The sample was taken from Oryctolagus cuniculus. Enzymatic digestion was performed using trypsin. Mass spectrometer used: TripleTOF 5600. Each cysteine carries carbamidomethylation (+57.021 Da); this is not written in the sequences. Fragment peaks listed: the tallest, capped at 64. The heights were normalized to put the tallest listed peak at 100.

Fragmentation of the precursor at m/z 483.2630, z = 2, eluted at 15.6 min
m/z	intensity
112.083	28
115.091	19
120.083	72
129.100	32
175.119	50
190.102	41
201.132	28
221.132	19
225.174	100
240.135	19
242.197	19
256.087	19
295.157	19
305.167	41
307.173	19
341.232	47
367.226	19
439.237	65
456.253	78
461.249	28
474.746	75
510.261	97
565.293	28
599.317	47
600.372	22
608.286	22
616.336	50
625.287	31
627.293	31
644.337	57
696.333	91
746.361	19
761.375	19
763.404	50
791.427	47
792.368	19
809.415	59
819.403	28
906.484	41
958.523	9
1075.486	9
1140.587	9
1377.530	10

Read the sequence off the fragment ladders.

Neutral mass 964.511 Da (precursor m/z 483.2630, 2+).

y series read C-terminus first; origin at water plus a proton (19.018):
y1 175.119: +156.101 = R
y ion 510.261: +335.142 = an unresolved gap
y ion 625.287: +115.026 = D
y ion 696.333: +71.046 = A
y ion 809.415: +113.082 = L/I
From: last y ion; to: whole peptide (MH+); difference: 156.10 = R

The b series is read from the N-terminus and starts from a proton (1.007):
b ion 341.232: +340.225 = an unresolved gap
b ion 456.253: +115.021 = D
b ion 644.337: +188.084 = a mass that would fit S + T
The last b ion falls 303.17 short of MH+ minus water, which corresponds to a mass that would fit F + R

Joining the ladders at b 644.337 and y 175.119: 147.07 = F

Reading, N- to C-terminus: RLAD<gap 188.084>FR (unresolved stretches are given as masses). L = Leu or Ile.

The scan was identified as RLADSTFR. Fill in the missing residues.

188.084 = ST (calculated 188.080)
The whole peptide comes to 964.509 Da, against 964.511 measured.

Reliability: 0.99
Peak annotations: imm(F) (120.083); y1+ (175.119); a2+ (242.197); y2-NH3+ (305.167); b3+ (341.232); b4-NH3+ (439.237); b4+ (456.253); p-NH3++ (474.746); y4+ (510.261); y5+ (625.287); b6+ (644.337); y6+ (696.333); y7+ (809.415)